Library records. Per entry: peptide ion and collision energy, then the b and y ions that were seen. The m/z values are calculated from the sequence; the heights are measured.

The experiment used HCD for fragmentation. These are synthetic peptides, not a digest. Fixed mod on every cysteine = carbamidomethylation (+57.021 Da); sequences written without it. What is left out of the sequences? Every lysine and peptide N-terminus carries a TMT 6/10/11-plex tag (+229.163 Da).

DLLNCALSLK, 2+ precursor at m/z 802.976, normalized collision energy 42
[345.197, 100] [b1]  [376.276, 40] [y1]  [458.281, 23] [b2]  [489.360, 14] [y2]  [571.365, 9] [b3]  [576.392, 23] [y3]
[685.408, 9] [b4]  [689.476, 11] [y4]  [760.513, 5] [y5]  [845.439, 9] [b5]  [916.476, 10] [b6]  [920.544, 4] [y6]
[1029.560, 5] [b7]  [1034.587, 3] [y7]  [1116.592, 3] [b8]  [1147.671, 2] [y8]  [1260.755, 6] [y9]

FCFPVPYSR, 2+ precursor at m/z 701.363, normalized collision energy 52
[175.119, 57] [y1]  [262.151, 14] [y2]  [377.239, 60] [b1]  [425.214, 3] [y3]  [522.267, 22] [y4]  [537.269, 100] [b2]
[621.336, 2] [y5]  [684.338, 32] [b3]  [718.388, 6] [y6]  [781.390, 4] [b4]  [865.457, 2] [y7]  [880.459, 2] [b5]

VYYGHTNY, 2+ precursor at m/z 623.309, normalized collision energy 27
[182.081, 2] [y1]  [296.124, 15] [y2]  [329.239, 7] [b1]  [397.172, 17] [y3]  [425.226, 58] [b5^2+]  [475.750, 96] [b6^2+]
[492.302, 7] [b2]  [532.772, 100] [b7^2+]  [534.231, 7] [y4]  [655.365, 9] [b3]  [712.387, 33] [b4]  [754.315, 1] [y6]
[849.446, 38] [b5]  [917.379, 2] [y7]  [950.493, 11] [b6]

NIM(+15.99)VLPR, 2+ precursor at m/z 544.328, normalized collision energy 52
[175.119, 46] [y1]  [272.172, 43] [y2]  [344.213, 100] [b1]  [385.256, 9] [y3]  [457.297, 83] [b2]  [484.324, 11] [y4]
[604.333, 16] [b3]  [703.401, 2] [b4]

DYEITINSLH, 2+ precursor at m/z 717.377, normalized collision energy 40
[156.077, 100] [y1]  [269.161, 4] [y2]  [345.197, 24] [b1]  [356.193, 2] [y3]  [508.260, 5] [b2]  [637.303, 25] [b3]
[750.387, 14] [b4]  [851.435, 15] [b5]  [964.519, 4] [b6]  [1078.562, 4] [b7]

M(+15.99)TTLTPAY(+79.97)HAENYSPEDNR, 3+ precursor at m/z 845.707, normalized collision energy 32
[175.119, 19] [y1]  [289.162, 100] [y2]  [377.206, 5] [b1]  [404.189, 13] [y3]  [478.253, 6] [b2]  [579.301, 8] [b3]
[630.284, 43] [y5]  [666.284, 43] [y11^2+]  [671.309, 33] [b9^2+]  [692.385, 15] [b4]  [706.828, 30] [b10^2+]  [717.316, 48] [y6]
[771.349, 28] [b11^2+]  [787.799, 8] [y12^2+]  [793.433, 47] [b5]  [828.371, 31] [b12^2+]  [871.844, 31] [y14^2+]  [880.380, 26] [y7]
[909.902, 10] [b13^2+]  [953.418, 7] [b14^2+]  [961.523, 7] [b7]  [994.422, 41] [y8]  [1123.465, 49] [y9]  [1123.979, 6] [b17^2+]
[1194.502, 44] [y10]  [1204.552, 20] [b8]  [1331.561, 13] [y11]

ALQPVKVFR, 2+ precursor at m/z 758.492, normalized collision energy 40
[175.119, 40] [y1]  [301.207, 100] [b1]  [322.187, 9] [y2]  [414.291, 67] [b2]  [421.256, 6] [y3]  [487.821, 8] [y6^2+]
[542.350, 78] [b3]  [548.368, 19] [b6^2+]  [597.902, 8] [b7^2+]  [608.392, 5] [y8^2+]  [671.437, 10] [b8^2+]  [738.471, 11] [b5]
[778.514, 7] [y4]  [974.635, 74] [y6]  [1095.729, 5] [b6]  [1102.693, 28] [y7]  [1215.777, 36] [y8]  [1341.866, 23] [b8]

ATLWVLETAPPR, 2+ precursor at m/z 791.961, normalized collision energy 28
[175.119, 18] [y1]  [272.172, 10] [y2]  [301.207, 68] [b1]  [369.224, 73] [y3]  [402.255, 68] [b2]  [440.262, 23] [y4]
[515.339, 82] [b3]  [541.309, 72] [y5]  [670.352, 22] [y6]  [701.418, 85] [b4]  [783.436, 77] [y7]  [800.487, 100] [b5]
[882.504, 61] [y8]  [913.571, 48] [b6]  [1042.613, 62] [b7]  [1068.584, 98] [y9]  [1143.661, 34] [b8]  [1181.668, 50] [y10]
[1214.698, 33] [b9]  [1282.715, 85] [y11]  [1408.804, 7] [b11]